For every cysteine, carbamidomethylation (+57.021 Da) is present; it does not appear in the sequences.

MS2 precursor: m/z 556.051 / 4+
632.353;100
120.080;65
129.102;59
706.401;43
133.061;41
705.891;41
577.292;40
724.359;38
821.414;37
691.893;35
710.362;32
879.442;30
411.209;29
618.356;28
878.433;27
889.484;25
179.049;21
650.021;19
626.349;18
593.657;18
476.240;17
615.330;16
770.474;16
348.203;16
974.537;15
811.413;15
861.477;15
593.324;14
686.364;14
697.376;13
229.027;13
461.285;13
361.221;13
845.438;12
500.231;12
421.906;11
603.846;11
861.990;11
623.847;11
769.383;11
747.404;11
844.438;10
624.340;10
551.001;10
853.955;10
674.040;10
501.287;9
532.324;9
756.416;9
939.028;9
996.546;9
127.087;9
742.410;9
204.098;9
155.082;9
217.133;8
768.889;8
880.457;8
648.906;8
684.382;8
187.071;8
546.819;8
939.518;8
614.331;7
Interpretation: KRANPNARALNGFTPLHIAC
Conf.: 0.90
Mods: only the fixed ones
Chemical formula: C96H157N33O26S
Calculated mass: 2220.1698 Da
Explained intensity: 34%
Precursor neutral mass: 2220.175 Da
Order taken from the database: K1-L10, P15-L16, H17-A19
Explained peaks:
179.049: y1 +C
500.231: y4 +HIA
710.362: y6 +PL
811.413: y7 +T
546.819: b10(2+)
603.846: b11(2+) +N
632.353: b12(2+) +G
421.906: b12(3+)
705.891: b13(2+) +F
756.416: b14(2+) +T
861.477: b16(2+) +PL
623.847: b12-NH3(2+)
697.376: b13-NH3(2+)
747.404: b14-H2O(2+)
348.203: internal PLH
461.285: internal PLHI
532.324: internal PLHIA
120.080: imm. F
Further peaks fit a co-eluting peptide: KCVINATGPFTDSVR [z=3] - y3 361.221, b4 501.287, y5 577.292, b5 615.330, b6 686.364, y6 724.359, y7 821.414, b8 844.438, y8 878.433

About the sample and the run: The sample was obtained from Homo sapiens. Sample details: material: frontal cortex; clinical group: Alzheimer's disease. Protease for the digest: Lys-N. The mass spectrometer used was Orbitrap Eclipse, with HCD as the fragmentation method.